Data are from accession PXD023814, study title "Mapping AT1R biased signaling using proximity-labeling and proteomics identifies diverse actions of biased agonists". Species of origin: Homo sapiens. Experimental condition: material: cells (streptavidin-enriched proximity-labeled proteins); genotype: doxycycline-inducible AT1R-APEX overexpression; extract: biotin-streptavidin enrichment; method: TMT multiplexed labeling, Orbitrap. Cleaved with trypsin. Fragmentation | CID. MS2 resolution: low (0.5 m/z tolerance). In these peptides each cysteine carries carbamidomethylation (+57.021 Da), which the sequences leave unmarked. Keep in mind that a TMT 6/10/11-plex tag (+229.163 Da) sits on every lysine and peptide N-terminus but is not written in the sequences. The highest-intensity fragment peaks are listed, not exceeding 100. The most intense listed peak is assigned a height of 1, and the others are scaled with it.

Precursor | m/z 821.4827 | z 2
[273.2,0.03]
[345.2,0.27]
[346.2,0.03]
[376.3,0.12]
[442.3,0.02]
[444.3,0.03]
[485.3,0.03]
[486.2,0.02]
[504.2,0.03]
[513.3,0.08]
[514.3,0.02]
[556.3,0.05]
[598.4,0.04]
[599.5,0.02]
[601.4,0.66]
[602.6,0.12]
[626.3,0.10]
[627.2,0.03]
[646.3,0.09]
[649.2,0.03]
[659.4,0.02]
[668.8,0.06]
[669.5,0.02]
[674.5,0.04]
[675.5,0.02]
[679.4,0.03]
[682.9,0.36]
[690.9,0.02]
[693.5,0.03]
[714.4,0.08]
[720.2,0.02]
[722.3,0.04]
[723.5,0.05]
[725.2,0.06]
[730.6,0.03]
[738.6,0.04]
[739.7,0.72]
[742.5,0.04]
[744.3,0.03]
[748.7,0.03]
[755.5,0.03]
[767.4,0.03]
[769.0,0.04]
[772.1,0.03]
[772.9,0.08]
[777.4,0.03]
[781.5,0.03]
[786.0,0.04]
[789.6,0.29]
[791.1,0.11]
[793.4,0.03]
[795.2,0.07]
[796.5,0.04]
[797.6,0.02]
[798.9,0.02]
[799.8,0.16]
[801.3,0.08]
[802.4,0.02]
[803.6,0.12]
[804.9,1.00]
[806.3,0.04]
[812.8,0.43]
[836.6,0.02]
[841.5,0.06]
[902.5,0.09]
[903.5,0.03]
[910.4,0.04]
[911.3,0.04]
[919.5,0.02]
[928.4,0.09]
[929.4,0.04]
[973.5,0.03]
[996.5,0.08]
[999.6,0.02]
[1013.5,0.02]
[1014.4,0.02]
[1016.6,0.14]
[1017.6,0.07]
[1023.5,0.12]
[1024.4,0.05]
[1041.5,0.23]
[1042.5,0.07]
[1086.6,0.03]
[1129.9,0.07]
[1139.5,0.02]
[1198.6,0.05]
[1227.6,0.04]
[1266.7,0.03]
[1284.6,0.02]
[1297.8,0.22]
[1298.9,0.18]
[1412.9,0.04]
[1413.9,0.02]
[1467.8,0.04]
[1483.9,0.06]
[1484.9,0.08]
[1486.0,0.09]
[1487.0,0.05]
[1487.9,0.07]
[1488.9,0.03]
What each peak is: b1 345.2; y1 376.3; b2 442.3; a3 485.3; y2 504.2; b3 513.3; b3 isotope 514.3; a4 598.4; y3 601.4; y3 isotope 602.6; b4 626.3; b4 isotope 627.2; y4 714.4; y5 801.3; y5 isotope 802.4; precursor-H2O++ 812.8; b6 841.5; y6 902.5; y6 isotope 903.5; b7 928.4; b7 isotope 929.4; y7-NH3 999.6; y7 1016.6; y7 isotope 1017.6; b8-H2O 1023.5; b8-H2O isotope 1024.4; b8 1041.5; b8 isotope 1042.5; b10 1266.7; y10 1297.8; y10 isotope 1298.9
Peptide call: DPALNTSLPQK
Estimated confidence: 0.99
Modifications: only the fixed ones; Error: +0.3 ppm; Bonds covered: 10 of 10; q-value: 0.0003; From protein: Rap guanine nucleotide exchange factor 6 (RAPGEF6, Q8TEU7); Residues: 1200-1210; Taxon: Homo sapiens; Measured neutral mass: 1640.951 Da; Residues the ladder does not order: none